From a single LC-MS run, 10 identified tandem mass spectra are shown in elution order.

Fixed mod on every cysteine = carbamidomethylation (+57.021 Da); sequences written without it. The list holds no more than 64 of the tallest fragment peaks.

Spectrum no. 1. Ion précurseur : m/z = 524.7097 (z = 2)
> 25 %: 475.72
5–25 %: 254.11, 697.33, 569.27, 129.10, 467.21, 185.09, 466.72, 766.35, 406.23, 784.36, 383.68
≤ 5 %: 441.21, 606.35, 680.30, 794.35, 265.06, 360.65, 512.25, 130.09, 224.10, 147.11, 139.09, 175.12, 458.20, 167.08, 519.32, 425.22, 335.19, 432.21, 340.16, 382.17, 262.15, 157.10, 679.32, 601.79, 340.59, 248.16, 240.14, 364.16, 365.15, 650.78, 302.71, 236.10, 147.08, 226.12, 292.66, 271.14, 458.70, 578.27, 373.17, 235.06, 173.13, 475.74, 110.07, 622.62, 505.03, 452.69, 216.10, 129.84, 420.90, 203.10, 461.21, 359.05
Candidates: {"S(ph)PSQGSYSR": "fairly confident", "SPS(ph)QGSYSR": "doubtful"}
Too few site-determining ions to place the modification firmly.
PTMs: phosphorylation on S1; Mass error: +2.5 ppm; Species: Homo sapiens
Annotation (best match): {"y1 +R": 175.12, "y2 +S": 262.15, "y3 +Y": 425.22, "y4 +S": 512.25, "y5 +G": 569.27, "y6 +Q": 697.33, "y7 +S": 784.36, "y8(2+) +P": 441.21, "b2 +S(ph)P": 265.06, "y6-18": 679.32, "y6-17": 680.30, "y6-18(2+)": 340.16, "y7-18": 766.35, "y7-18(2+)": 383.68, "y8-18(2+)": 432.21, "b2-98": 167.08, "b3-98": 254.11, "b4-98": 382.17, "precursor-98(2+)": 475.72, "int(PS-28)": 157.10, "int(PS)": 185.09, "int(SQ)": 216.10}

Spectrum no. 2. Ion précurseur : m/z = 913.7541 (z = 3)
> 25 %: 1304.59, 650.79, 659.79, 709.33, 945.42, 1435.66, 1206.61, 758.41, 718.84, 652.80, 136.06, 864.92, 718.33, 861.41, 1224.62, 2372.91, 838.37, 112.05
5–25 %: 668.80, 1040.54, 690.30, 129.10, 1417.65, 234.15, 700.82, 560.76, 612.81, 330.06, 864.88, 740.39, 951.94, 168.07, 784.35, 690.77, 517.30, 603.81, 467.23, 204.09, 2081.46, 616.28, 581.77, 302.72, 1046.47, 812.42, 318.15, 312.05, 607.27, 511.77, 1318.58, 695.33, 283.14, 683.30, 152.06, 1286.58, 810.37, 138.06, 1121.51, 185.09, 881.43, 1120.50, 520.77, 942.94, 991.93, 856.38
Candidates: {"GSHVHSGPTSAGSSSVPSPGQPGS(ph)PSVSK": "fairly confident"}
PTMs: phosphorylation on S24; Mass error: +3.9 ppm; Species: Homo sapiens
Annotation: {"y2 +SK": 234.15, "y5 +PSV": 517.30, "y8 +PGS(ph)": 838.37, "y11 +PGQ": 1120.50, "y11(2+)": 560.76, "y13 +PS": 1304.59, "y13(2+)": 652.80, "b13(2+)": 581.77, "b15(2+) +SS": 668.80, "b16 +V": 1435.66, "b16(2+)": 718.33, "b18(2+) +PS": 810.37, "y1-18": 129.10, "y8-98": 740.39, "y11-98(2+)": 511.77, "y13-98": 1206.61, "y13-18": 1286.58, "y13-98(2+)": 603.81, "b14-18(2+)": 616.28, "b15-18": 1318.58, "b15-18(2+)": 659.79, "b16-18": 1417.65, "b16-18(2+)": 709.33, "b21-17(2+)": 942.94, "int(PS)": 185.09, "int(PGQ)": 283.14, "int(PSPGQ)": 467.23, "b16(2+)+i": 718.84, "y11+i": 1121.51}

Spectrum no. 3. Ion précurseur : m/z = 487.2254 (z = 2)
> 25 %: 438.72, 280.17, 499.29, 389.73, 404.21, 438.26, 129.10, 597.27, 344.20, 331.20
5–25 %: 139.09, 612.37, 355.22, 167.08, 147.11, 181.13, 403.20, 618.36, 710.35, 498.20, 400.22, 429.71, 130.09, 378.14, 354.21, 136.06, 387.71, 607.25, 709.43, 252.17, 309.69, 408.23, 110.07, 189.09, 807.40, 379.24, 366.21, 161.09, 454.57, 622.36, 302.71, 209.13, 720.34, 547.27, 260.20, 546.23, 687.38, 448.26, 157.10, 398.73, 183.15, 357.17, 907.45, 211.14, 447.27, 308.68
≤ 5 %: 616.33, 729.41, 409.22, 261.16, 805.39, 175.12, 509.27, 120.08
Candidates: {"TSS(ph)PLFNK": "fairly confident"}
PTMs: phosphorylation on S3; Mass error: +4.6 ppm; Species: Homo sapiens
Annotation: {"y1 +K": 147.11, "y2 +N": 261.16, "y3 +F": 408.23, "y5 +PL": 618.36, "y5(2+)": 309.69, "b2 +TS": 189.09, "y1-18": 129.10, "y1-17": 130.09, "y6-98": 687.38, "y6-98(2+)": 344.20, "y7-98(2+)": 387.71, "a2": 161.09, "imm. F": 120.08}

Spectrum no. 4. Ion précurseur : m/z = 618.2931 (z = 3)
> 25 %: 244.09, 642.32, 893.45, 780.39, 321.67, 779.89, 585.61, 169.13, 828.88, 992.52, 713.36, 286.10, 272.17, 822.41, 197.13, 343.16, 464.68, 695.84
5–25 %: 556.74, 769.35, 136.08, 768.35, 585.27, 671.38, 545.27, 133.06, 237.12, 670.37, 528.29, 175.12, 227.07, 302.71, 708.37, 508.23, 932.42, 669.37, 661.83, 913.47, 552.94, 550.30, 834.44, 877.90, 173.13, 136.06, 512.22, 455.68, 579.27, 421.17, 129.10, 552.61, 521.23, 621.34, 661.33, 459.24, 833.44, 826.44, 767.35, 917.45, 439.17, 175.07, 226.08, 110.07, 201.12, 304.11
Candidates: {"VPPAS(ph)PSSHSLAPPSGER": "fairly confident"}
PTMs: phosphorylation on S5; Mass error: +3.1 ppm; Species: Homo sapiens
Annotation: {"y1 +R": 175.12, "y5": 545.27, "y6 +P": 642.32, "y6(2+)": 321.67, "y7 +A": 713.36, "y8 +L": 826.44, "y9 +S": 913.47, "y13(2+)": 661.33, "y16(2+) +PAS(ph)": 828.88, "y17(3+) +P": 585.27, "b2 +VP": 197.13, "y14-98(2+)": 695.84, "y16-98(2+)": 779.89, "a2": 169.13, "imm. H": 110.07, "y13(2+)+i": 661.83, "y16-98(2+)+i": 780.39}

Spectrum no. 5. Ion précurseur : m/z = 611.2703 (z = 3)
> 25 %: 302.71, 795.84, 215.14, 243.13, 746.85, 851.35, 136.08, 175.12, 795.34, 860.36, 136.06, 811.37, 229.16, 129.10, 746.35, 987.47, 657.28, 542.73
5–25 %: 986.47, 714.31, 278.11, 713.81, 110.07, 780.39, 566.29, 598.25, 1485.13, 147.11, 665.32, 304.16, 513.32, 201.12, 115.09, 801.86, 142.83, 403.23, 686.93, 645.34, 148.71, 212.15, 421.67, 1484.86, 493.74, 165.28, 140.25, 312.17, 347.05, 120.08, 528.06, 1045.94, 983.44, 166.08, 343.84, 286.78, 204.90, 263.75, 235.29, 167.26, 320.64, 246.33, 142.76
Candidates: {"IEYNVEHS(ph)VDYVER": "confident"}
PTMs: phosphorylation on S8; Mass error: +3.6 ppm; Species: Homo sapiens
Annotation: {"y1 +R": 175.12, "y2 +E": 304.16, "y3 +V": 403.23, "y4 +Y": 566.29, "y6 +VD": 780.39, "y8(2+) +HS(ph)": 542.73, "y11(2+) +NVE": 713.81, "y12(2+) +Y": 795.34, "b2 +IE": 243.13, "y8-98": 986.47, "y8-98(2+)": 493.74, "y9-18(2+)": 598.25, "y12-98(2+)": 746.35, "a2": 215.14, "imm. H": 110.07, "imm. Y": 136.08, "y11(2+)+i": 714.31, "y8-98+i": 987.47}

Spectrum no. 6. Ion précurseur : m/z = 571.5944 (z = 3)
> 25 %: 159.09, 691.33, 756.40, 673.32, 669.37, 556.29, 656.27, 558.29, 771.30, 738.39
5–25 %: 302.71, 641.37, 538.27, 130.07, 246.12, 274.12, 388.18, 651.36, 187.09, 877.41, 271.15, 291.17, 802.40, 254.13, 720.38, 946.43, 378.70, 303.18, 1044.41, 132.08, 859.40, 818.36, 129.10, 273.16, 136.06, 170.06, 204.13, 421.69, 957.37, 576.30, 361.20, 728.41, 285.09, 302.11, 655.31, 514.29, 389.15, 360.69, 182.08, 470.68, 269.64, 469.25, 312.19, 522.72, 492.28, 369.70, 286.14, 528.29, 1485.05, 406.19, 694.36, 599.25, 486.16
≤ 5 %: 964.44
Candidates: {"NRPTSISWDGLDS(ph)GK": "confident"}
PTMs: phosphorylation on S13; Mass error: +2.7 ppm; Species: Homo sapiens
Annotation: {"y2 +GK": 204.13, "y4 +DS(ph)": 486.16, "y5 +L": 599.25, "y6 +G": 656.27, "y7 +D": 771.30, "y8 +W": 957.37, "y9 +S": 1044.41, "b2 +NR": 271.15, "b4 +PT": 469.25, "b5 +S": 556.29, "b6 +I": 669.37, "b7 +S": 756.40, "b7(2+)": 378.70, "y1-18": 129.10, "y3-98": 273.16, "y4-98": 388.18, "y6-98": 558.29, "y7-98": 673.32, "y8-98": 859.40, "y8-17(2+)": 470.68, "y9-98": 946.43, "b2-17": 254.13, "b5-18": 538.27, "b5-18(2+)": 269.64, "b6-18": 651.36, "b7-18": 738.39, "b7-18(2+)": 369.70, "a5": 528.29, "a6": 641.37, "a7": 728.41, "int(SW-28)": 246.12, "int(SW)": 274.12, "int(PTS)": 286.14, "int(WD)": 302.11, "int(SWD)": 389.15, "imm. W": 159.09}

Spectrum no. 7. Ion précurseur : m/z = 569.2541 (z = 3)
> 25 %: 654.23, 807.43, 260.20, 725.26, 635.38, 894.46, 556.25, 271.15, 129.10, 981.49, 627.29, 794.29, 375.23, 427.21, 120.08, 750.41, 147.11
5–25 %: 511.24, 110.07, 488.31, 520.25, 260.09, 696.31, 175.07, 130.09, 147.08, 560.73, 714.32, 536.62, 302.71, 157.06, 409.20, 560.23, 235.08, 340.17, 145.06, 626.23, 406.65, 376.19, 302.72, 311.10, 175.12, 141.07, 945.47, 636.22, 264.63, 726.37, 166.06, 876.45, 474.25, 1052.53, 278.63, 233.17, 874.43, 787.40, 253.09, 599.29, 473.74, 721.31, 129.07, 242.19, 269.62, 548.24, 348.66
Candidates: {"RNS(ph)SEASSGDFLDLK": "fairly confident", "RNSS(ph)EASSGDFLDLK": "doubtful"}
Too few site-determining ions to place the modification firmly.
PTMs: phosphorylation on S3; Mass error: +2.8 ppm; Species: Homo sapiens
Annotation (best match): {"y1 +K": 147.11, "y2 +L": 260.20, "y3 +D": 375.23, "y4 +L": 488.31, "y5 +F": 635.38, "y6 +D": 750.41, "y7 +G": 807.43, "y8 +S": 894.46, "y9 +S": 981.49, "y10 +A": 1052.53, "b2 +RN": 271.15, "b5 +S(ph)SE": 654.23, "b6 +A": 725.26, "b7(2+) +S": 406.65, "y1-18": 129.10, "y1-17": 130.09, "y2-18": 242.19, "y8-18": 876.45, "b3-98": 340.17, "b4-98": 427.21, "b5-98": 556.25, "b5-18": 636.22, "b5-98(2+)": 278.63, "b6-98": 627.29, "b7-98": 714.32, "b7-18": 794.29, "a5": 626.23, "int(SG)": 145.06, "int(SS-28)": 147.08, "int(SS-18)": 157.06, "int(SS)": 175.07, "int(SGD)": 260.09, "int(DFL)": 376.19, "imm. F": 120.08}

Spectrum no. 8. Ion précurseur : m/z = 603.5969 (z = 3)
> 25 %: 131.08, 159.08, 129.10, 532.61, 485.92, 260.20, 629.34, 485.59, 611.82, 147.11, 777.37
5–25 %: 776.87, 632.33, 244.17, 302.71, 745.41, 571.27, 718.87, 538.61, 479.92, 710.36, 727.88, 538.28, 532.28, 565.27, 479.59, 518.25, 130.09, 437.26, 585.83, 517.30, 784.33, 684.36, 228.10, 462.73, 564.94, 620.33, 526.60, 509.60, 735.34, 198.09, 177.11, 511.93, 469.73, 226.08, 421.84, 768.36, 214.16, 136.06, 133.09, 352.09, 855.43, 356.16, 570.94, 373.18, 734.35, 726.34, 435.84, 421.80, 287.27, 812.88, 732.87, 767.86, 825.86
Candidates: {"SAS(ph)QSS(ph)LDKLDQELK": "fairly confident", "SAS(ph)QS(ph)SLDKLDQELK": "doubtful"}
Too few site-determining ions to place the modification firmly.
PTMs: phosphorylation on S3 and phosphorylation on S6; Mass error: +2.6 ppm; Species: Homo sapiens
Annotation (best match): {"y1 +K": 147.11, "y2 +L": 260.20, "y4 +QE": 517.30, "y5 +D": 632.33, "y6 +L": 745.41, "y7(2+) +K": 437.26, "y13(2+)": 825.86, "b2 +SA": 159.08, "y1-18": 129.10, "y1-17": 130.09, "y10-98(2+)": 585.83, "y11-98(2+)": 629.34, "y13-98(2+)": 776.87, "b3-98": 228.10, "b4-98": 356.16, "a2": 131.08, "precursor-98(3+)": 570.94, "y13-98(2+)+i": 777.37}

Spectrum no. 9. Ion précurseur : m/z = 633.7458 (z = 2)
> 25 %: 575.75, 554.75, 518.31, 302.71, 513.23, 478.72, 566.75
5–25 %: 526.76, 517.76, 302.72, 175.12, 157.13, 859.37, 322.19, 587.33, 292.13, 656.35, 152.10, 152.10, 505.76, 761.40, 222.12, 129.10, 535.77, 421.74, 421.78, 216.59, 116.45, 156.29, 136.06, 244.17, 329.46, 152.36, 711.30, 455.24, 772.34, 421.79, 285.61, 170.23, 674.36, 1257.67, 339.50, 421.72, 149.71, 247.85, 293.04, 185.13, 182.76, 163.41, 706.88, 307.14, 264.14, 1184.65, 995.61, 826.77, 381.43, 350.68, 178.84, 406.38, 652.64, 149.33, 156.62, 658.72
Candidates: {"(ac)-TS(ph)PSSS(ph)PVFR": "fairly confident"}
PTMs: acetylation on the N-terminus, phosphorylation on S2 and phosphorylation on S6; Mass error: +3.2 ppm; Species: Homo sapiens
Annotation: {"y1 +R": 175.12, "y2 +F": 322.19, "y4 +PV": 518.31, "y6 +SS(ph)": 772.34, "y7 +S": 859.37, "y8(2+) +P": 478.72, "y5-98": 587.33, "y6-98": 674.36, "y7-98": 761.40, "y9-98(2+)": 513.23}

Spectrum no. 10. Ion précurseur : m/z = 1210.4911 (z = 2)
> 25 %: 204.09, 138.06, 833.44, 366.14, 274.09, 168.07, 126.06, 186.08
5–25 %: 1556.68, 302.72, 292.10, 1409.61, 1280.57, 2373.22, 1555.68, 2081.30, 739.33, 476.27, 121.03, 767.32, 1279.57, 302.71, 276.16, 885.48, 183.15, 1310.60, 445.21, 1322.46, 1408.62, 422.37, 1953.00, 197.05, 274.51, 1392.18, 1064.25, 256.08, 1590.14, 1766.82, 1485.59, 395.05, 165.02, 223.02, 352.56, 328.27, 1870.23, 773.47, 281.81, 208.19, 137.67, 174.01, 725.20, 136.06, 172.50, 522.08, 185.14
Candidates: {"(ac)-ASGDDS(ph)PIFEDDESPPYSLEK": "fairly confident"}
PTMs: acetylation on the N-terminus and phosphorylation on S6; Mass error: +2.0 ppm; Species: Homo sapiens
Annotation: {"y2 +EK": 276.16, "y4 +SL": 476.27, "y7 +PPY": 833.44, "y11": 1279.57, "y12 +E": 1408.62, "y13 +F": 1555.68, "b8-98": 767.32, "y11+i": 1280.57, "y13+i": 1556.68}

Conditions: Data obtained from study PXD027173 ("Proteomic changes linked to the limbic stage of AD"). Organism(s): Homo sapiens. Recorded for this sample: material: brain tissue, perirhinal cortex; clinical group: Alzheimer's disease (Braak stage III-IV); extract: Fe(III)-IMAC phosphopeptide enrichment. Cleavage enzyme: trypsin. Fragment spectra were generated by HCD and measured on Q Exactive HF.